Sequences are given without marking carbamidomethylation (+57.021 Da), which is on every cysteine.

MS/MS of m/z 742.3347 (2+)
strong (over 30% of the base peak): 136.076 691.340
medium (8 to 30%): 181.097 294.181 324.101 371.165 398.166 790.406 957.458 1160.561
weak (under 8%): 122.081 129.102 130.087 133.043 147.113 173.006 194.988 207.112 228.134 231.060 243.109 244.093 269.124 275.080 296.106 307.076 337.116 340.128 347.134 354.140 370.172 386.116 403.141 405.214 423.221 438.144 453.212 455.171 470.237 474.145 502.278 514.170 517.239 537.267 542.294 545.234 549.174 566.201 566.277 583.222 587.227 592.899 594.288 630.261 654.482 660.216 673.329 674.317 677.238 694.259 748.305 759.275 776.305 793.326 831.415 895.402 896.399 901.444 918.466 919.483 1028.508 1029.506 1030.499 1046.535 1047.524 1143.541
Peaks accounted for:
| m/z | ion |
|---|---|
| 129.10 | y1-H2O |
| 130.09 | y1-NH3 |
| 133.04 | immonium C(cam) |
| 136.08 | immonium Y |
| 147.11 | y1 |
| 228.13 | internal QV |
| 243.11 | internal NQ |
| 244.09 | internal NE |
| 269.12 | internal PGN |
| 275.08 | internal CN |
| 294.18 | y2 |
| 296.11 | a2 |
| 324.10 | b2 |
| 371.17 | internal NQQ |
| 398.17 | internal PGNE |
| 403.14 | internal CNQ |
| 405.21 | y3-H2O |
| 423.22 | y3 |
| 438.14 | b3 |
| 470.24 | internal NQQV |
| 537.27 | y4 |
| 545.23 | internal PGNEF |
| 549.17 | b4-NH3 |
| 566.20 | b4 |
| 594.29 | y5 |
| 673.33 | y6-H2O |
| 674.32 | y6-NH3 |
| 677.24 | b5-NH3 |
| 691.34 | y6 |
| 694.26 | b5 |
| 776.31 | b6-NH3 |
| 790.41 | y7 |
| 793.33 | b6 |
| 901.44 | y8-NH3 |
| 918.47 | y8 |
| 1028.51 | y9-H2O |
| 1029.51 | y9-NH3 |
| 1046.54 | y9 |
| 1143.54 | y10-NH3 |
| 1160.56 | y10 |
Putative peptide: YCNQQVPGNEFK [0.99]
Intensity explained: 74%; Bonds covered: 10 of 11; Order not shown by the fragments: Y1-C2

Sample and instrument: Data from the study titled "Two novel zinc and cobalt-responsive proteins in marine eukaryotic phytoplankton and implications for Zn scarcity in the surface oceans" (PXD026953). Sample conditions: organism: Thalassiosira pseudonana; strain: CCMP1335; material: whole cells; treatment: zinc added (no cobalt); time: log phase; medium: EDTA-buffered trace metal seawater medium. Proteolysis was carried out with trypsin. Run on Q Exactive.